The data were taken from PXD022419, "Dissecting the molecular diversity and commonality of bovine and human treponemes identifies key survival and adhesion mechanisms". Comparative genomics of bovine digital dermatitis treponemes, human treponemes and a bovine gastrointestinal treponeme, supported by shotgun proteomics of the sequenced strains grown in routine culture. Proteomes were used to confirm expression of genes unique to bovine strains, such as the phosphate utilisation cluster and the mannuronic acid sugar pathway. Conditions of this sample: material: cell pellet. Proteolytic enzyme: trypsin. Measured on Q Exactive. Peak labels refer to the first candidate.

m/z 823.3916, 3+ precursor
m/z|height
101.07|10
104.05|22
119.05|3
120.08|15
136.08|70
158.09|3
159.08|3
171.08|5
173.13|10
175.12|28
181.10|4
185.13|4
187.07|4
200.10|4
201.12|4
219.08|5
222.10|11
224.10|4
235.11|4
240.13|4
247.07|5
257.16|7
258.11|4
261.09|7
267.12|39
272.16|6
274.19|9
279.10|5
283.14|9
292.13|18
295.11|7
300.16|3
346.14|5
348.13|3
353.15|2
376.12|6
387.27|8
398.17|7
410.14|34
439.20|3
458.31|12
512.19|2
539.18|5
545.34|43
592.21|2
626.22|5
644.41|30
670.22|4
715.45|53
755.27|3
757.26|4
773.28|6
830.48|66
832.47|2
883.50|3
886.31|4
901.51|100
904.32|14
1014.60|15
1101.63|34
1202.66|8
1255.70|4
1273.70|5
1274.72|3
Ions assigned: 175.12 (y1); 274.19 (y2); 387.27 (y3); 458.31 (y4); 545.34 (y5); 644.41 (y6); 715.45 (y7); 830.48 (y8); 901.51 (y9); 1014.60 (y10); 1101.63 (y11); 1202.66 (y12); 295.11 (b2); 410.14 (b3); 670.22 (b5); 757.26 (b6); 904.32 (b7); 158.09 (y1-NH3); 257.16 (y2-NH3); 883.50 (y9-H2O); 1255.70 (y13-H2O); 886.31 (b7-H2O); 267.12 (a2); 159.08 (int. SA); 173.13 (int. SI-CO); 185.13 (int. IA); 187.07 (int. AD); 200.10 (int. QA); 201.12 (int. SI); 219.08 (int. DM-CO); 235.11 (int. SF); 247.07 (int. DM); 258.11 (int. ADA); 261.09 (int. ME); 272.16 (int. SIA); 279.10 (int. YD); 292.13 (int. YQ); 300.16 (int. IAD); 376.12 (int. DME); 439.20 (int. FYQ); 539.18 (int. YDME); 101.07 (Q immonium); 104.05 (M immonium); 120.08 (F immonium); 136.08 (Y immonium)
First choice: MYDMESFYQATSIADAVSALVR
ID confidence: 99%
Mods: none | Formula: C108H166N26O36S2 | Matched intensity: 90% | Bonds covered: 17 of 21 | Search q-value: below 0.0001 | Protein: FAD-binding PCMH-type domain-containing protein (HMPREF9195_01261, A0AA87NS94) | Residues the ladder does not order: M1-Y2, M4-E5, Y8-A10